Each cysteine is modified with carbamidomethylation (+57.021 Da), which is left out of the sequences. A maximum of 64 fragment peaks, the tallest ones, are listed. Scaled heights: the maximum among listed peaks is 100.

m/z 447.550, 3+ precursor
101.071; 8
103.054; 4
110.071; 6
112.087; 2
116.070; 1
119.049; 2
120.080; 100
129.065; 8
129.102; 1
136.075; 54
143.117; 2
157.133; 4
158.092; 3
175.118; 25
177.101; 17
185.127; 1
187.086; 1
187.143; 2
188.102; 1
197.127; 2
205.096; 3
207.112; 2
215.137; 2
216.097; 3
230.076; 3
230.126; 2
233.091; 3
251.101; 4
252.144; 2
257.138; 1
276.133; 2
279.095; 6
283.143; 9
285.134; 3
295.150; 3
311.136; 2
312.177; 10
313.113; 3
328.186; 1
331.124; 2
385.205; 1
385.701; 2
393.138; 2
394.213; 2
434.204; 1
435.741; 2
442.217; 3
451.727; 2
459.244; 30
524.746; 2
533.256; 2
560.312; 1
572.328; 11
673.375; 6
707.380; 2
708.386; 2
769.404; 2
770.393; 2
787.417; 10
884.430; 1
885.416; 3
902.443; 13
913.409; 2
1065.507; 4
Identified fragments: 175.118 is y1 +R, 312.177 is y2 +H, 459.244 is y3 +F, 230.126 is y3^2+, 572.328 is y4 +I, 673.375 is y5 +T, 787.417 is y6 +N, 394.213 is y6^2+, 902.443 is y7 +D, 451.727 is y7^2+, 1065.507 is y8 +Y, 533.256 is y8^2+, 129.065 is b2 +AG, 276.133 is b3 +F, 158.092 is y1-NH3, 295.150 is y2-NH3, 442.217 is y3-NH3, 328.186 is y5-H2O^2+, 769.404 is y6-H2O, 770.393 is y6-NH3, 385.205 is y6-H2O^2+, 385.701 is y6-NH3^2+, 884.430 is y7-H2O, 885.416 is y7-NH3, 524.746 is y8-NH3^2+, 101.071 is a2, 177.101 is internal GF-CO, 187.143 is internal TI-CO, 188.102 is internal NT-CO, 197.127 is internal TI-H2O, 205.096 is internal GF, 215.137 is internal TI, 216.097 is internal NT, 230.076 is internal DN, 251.101 is internal YD-CO, 257.138 is internal FH-CO, 279.095 is internal YD, 283.143 is internal FY-CO, 285.134 is internal FH, 311.136 is internal FY, 313.113 is internal DNT-H2O, 331.124 is internal DNT, 393.138 is internal YDN, 110.071 is immonium H, 112.087 is immonium R-NH3, 120.080 is immonium F, 136.075 is immonium Y
Likeliest peptide: AGFYDNTIFHR
Probability correct: 99%
Mods: none
Cleavages seen: 9 of 10

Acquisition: The digesting enzyme was trypsin. Acquired on Q Exactive HF with HCD.